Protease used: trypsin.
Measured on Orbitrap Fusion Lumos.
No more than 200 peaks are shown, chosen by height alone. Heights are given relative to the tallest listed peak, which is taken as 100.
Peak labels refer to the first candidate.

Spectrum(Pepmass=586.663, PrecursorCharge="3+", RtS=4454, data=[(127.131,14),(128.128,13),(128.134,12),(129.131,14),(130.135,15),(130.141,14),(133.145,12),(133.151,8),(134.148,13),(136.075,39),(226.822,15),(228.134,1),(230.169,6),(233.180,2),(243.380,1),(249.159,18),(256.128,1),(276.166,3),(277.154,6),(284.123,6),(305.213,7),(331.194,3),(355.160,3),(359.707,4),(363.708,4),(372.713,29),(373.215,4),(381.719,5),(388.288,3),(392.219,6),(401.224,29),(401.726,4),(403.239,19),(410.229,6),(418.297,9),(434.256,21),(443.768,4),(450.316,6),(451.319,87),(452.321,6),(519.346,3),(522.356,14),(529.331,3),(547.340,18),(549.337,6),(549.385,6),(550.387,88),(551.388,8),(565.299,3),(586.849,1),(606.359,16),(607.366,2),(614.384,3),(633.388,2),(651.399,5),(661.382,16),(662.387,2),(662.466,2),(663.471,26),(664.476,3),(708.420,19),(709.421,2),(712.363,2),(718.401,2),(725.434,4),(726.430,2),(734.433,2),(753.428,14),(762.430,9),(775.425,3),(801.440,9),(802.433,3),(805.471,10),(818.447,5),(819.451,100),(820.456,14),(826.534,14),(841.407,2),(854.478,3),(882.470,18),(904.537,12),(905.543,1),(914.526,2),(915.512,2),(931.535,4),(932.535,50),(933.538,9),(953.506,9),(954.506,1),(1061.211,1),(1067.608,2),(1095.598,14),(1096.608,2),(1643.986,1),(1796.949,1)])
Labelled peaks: y(1) +K(tmtpro) 451.32; y(2) +A 522.36; y(3) +E 651.40; y(4) +G 708.42; y(5) +P 805.47; y(5)^2+ 403.24; b(1) +(tmtpro)-L 418.30; b(2) +M 549.34; b(3) +G 606.36; b(4) +F 753.43; b(5) +E 882.47; b(6) +A 953.51; y(3)-H2O 633.39; a(4) 725.43; a(5) 854.48; internal PGE 284.12; internal EAPG 355.16; cleaved tag 305.21; reporter 127.13; reporter 128.13; reporter 128.13; reporter 129.13; reporter 130.14; reporter 130.14; reporter 133.15; reporter 133.15; reporter 134.15; y(1) 13C 452.32; b(3) 13C 607.37; y(4) 13C 709.42; b(6) 13C 954.51
Proposed peptide: (tmtpro)-LMGFEAPGEAK(tmtpro) (very high, 99%)
Modifications: a TMTpro tag on the N-terminus and a TMTpro tag on K11
Calculated monoisotopic mass: 1756.9679 Da
Intensity explained: 36%
Backbone bonds with an ion: 10 of 10
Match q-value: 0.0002
Neutral mass: 1756.967 Da
Order taken from the database: none